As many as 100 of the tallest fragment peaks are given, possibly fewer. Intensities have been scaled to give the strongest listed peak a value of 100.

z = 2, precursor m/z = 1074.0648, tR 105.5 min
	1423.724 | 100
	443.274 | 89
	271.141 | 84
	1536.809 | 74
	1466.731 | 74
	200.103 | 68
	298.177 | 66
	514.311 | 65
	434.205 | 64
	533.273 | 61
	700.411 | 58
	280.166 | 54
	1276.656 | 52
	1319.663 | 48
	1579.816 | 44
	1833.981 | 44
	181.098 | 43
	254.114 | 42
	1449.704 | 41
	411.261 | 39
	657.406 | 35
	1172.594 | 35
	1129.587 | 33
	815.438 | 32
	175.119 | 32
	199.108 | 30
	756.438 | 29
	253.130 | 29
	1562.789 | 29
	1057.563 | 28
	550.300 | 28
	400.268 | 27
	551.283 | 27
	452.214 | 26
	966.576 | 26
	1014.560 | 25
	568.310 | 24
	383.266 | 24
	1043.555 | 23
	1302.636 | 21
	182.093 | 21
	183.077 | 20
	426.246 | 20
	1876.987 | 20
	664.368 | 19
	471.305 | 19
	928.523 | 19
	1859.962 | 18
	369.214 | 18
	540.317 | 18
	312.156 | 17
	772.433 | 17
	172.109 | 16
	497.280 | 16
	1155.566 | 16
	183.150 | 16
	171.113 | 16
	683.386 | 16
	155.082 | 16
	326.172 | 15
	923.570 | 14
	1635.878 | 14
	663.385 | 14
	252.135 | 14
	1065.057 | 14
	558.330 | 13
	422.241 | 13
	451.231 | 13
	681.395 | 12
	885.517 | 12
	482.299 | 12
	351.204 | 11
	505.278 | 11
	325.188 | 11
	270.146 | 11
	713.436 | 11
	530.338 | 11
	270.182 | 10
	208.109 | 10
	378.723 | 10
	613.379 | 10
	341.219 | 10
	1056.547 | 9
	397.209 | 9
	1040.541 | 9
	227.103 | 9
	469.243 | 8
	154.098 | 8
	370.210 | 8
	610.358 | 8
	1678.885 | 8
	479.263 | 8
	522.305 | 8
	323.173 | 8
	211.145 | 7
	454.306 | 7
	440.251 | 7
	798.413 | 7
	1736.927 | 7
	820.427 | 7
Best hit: QAAPTVIFFDEIDSVAPK(carb)R
Estimated probability: 85%
Lower-ranked matches: n/a
Chemical formula: C97H151N25O30
Precursor error: +4.3 ppm
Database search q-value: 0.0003
Observed mass: 2146.115 Da
Interpreted peaks: 171.113 VA internal, 172.109 a2, 175.119 y1, 181.098 PT-H2O internal, 182.093 b2-H2O, 183.077 b2-NH3, 199.108 PT internal, 200.103 b2, 252.135 APT-H2O internal, 253.130 b3-H2O, 254.114 b3-NH3, 270.146 APT internal, 271.141 b3, 280.166 PTV-H2O internal, 298.177 PTV internal, 369.214 APTV internal, 411.261 PTVI internal, 426.246 y3-NH3, 443.274 y3, 451.231 b5-H2O, 452.214 b5-NH3, 469.243 b5, 497.280 y4-NH3, 514.311 y4, 540.317 a6, 550.300 b6-H2O, 551.283 b6-NH3, 558.330 PTVIF internal, 568.310 b6, 613.379 y5, 663.385 b7-H2O, 664.368 b7-NH3, 681.395 b7, 683.386 y6-NH3, 700.411 y6, 798.413 y7-NH3, 815.438 y7, 928.523 y8, 1040.541 y9-NH3, 1057.563 y9, 1065.057 parent-H2O^2+, 1155.566 y10-NH3, 1172.594 y10, 1302.636 y11-NH3, 1319.663 y11, 1449.704 y12-NH3, 1466.731 y12, 1562.789 y13-NH3, 1579.816 y13, 1678.885 y14, 1859.962 y16-NH3, 1876.987 y16

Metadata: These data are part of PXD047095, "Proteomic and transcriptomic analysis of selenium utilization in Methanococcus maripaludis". Species sampled: Methanococcus maripaludis. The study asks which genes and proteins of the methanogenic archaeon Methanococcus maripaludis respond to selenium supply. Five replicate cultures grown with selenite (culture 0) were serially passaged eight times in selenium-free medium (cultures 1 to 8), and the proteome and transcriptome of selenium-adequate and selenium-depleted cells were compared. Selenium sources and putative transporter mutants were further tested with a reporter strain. Recorded for this sample: strain: JJ (DSM 2067); genome: CP026606; material: cells; medium: McSe medium. The enzyme used for digestion was trypsin. The mass spectrometer used was Q Exactive, with HCD as the fragmentation method.